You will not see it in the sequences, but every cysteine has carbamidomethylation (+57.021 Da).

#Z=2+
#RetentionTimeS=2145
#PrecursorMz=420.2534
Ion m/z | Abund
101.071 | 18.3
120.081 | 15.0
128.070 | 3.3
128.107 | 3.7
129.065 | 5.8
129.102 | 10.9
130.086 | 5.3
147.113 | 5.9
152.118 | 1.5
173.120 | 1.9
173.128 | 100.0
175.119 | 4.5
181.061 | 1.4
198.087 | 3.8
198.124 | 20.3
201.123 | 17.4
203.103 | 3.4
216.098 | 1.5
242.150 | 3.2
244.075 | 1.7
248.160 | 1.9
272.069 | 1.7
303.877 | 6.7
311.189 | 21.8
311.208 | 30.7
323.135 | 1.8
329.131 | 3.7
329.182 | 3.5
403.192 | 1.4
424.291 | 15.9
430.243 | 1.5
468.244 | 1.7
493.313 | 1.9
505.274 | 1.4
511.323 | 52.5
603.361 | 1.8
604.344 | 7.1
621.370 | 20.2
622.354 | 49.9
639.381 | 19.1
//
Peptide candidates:
1. PPAKVEAK (60%)
Neutral mass: 838.492 Da
Matched peaks:
- 129.102: y1-H2O
- 130.086: y1-NH3
- 147.113: y1
- 201.123: y2-NH3
- 329.182: y3-H2O
- 493.313: b5
- 604.344: b6-H2O
- 622.354: b6

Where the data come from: The sample originates from Homo sapiens. Experimental condition: material: right atrium biopsy; clinical group: mitral valve regurgitation; fraction: 1. The digest was prepared with trypsin. Fragmentation by HCD; spectra measured on Q Exactive.